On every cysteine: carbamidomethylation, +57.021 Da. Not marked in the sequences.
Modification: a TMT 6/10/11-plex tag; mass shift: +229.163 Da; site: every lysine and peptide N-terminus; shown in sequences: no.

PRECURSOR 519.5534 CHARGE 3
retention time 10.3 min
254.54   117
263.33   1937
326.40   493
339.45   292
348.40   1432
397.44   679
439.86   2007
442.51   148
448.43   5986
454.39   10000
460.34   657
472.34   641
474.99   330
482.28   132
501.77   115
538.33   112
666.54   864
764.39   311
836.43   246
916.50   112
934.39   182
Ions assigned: y4++ = 263.33, b2 +HD = 482.28, b4 +S[Phospho]D = 764.39, y6-H3PO4++ = 348.40, b4-H3PO4 = 666.54, b6-H3PO4 = 934.39, a2 = 454.39
Interpretation: HDS[Phospho]DTS[Phospho]PPRR - good
PTMs: phosphorylation on S3 and phosphorylation on S6; Precursor error: -0.0 ppm; Matched intensity: 55%; Bond coverage: 3 of 9; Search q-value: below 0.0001; Precursor neutral mass: 1555.638 Da

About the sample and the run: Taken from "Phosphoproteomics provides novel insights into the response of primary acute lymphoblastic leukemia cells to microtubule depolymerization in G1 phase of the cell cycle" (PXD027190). Origin (species): Homo sapiens. Sample details: strain: ALL-5 primary acute lymphoblastic leukemia cells; material: cells (G1 phase, elutriated); health: acute lymphoblastic leukemia; medium: Iscove's Modified Dulbecco's Medium with supplements; extract: phosphopeptide enriched (TiO2 and Fe-NTA). For digestion, trypsin was used. Acquired on Orbitrap Fusion Lumos. Fragments were measured at unit resolution, so match them within 0.5 m/z.